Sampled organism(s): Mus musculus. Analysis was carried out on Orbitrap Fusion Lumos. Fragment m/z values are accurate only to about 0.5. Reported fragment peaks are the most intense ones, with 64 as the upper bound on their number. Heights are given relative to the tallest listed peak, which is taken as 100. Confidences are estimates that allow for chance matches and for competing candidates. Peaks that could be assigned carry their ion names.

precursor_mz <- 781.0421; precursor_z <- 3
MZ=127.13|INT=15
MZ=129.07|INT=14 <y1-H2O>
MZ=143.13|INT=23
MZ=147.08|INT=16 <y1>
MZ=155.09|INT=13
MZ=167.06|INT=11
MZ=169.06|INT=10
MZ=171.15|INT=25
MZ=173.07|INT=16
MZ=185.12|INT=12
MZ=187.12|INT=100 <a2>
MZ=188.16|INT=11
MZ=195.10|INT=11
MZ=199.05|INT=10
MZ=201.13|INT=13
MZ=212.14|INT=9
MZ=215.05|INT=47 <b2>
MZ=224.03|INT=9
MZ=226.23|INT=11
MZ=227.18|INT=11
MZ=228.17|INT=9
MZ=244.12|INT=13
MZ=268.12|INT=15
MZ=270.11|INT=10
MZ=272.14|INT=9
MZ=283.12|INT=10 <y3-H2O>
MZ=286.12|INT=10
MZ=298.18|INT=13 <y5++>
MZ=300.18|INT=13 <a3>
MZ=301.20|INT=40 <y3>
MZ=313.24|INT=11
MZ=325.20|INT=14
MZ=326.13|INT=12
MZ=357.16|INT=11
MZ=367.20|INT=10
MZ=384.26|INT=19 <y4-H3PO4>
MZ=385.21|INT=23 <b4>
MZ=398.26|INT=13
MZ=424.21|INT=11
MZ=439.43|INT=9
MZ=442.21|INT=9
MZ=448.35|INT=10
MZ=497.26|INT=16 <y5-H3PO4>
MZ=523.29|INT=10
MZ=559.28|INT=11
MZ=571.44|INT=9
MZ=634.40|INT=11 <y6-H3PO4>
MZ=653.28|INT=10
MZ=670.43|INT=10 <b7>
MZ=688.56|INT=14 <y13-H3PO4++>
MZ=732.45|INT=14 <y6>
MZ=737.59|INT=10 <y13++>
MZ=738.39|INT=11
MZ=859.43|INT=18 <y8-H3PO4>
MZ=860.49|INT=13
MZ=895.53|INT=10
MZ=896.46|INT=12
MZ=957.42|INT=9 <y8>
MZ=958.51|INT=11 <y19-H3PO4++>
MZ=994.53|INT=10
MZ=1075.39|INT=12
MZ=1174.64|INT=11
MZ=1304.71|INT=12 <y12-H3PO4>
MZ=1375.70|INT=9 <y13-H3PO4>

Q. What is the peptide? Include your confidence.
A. DVLGPSTVVANSDEPQHLT(ph)PGK (confident)

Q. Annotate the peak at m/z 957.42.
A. At m/z 957.42: y8, corresponding to the last 8 residues (PQHLTPGK), charge 1+.

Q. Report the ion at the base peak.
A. m/z 187.12: a2, the first 2 residues (DV), charge 1+, minus CO.

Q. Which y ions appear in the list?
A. y1, y3, y5, y6, y8 and y13.